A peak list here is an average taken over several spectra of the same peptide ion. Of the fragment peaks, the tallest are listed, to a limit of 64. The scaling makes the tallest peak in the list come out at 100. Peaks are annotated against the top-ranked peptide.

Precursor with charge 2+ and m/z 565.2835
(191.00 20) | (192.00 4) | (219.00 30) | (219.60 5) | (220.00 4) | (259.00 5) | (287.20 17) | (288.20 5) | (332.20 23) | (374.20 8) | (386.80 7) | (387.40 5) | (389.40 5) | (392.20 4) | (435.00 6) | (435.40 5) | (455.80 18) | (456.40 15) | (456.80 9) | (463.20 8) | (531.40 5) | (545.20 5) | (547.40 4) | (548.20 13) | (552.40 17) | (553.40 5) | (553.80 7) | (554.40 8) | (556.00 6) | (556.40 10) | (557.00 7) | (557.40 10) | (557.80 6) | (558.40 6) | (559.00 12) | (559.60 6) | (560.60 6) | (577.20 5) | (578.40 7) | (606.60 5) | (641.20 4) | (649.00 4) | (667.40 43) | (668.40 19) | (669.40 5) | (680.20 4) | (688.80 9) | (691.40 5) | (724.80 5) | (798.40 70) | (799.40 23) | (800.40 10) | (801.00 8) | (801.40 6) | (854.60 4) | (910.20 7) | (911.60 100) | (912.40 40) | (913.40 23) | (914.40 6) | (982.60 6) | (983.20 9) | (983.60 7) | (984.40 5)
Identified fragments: 389.40 = y_3, 552.40 = y_4, 667.40 = y_5, 798.40 = y_6, 911.60 = y_7, 456.40 = y_7(2+), 982.60 = y_8, 219.00 = b_2, 332.20 = b_3, 463.20 = b_4, 578.40 = b_5, 854.60 = b_7, 983.60 = b_8, 191.00 = a_2, 556.40 = p-H2O(2+), 553.40 = y_4 13C, 668.40 = y_5 13C, 799.40 = y_6 13C, 912.40 = y_7 13C, 984.40 = b_8 13C
Top hit: FALMDYLEK
Confidence in the match: confident
Other contenders: none in contention
Mods: none | Theoretical neutral mass: 1128.5525 Da | Order not shown by the fragments: none

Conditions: The sample was sourced from Danio rerio. Fragmentation was carried out by CID. Fragment tolerance: 0.5 m/z.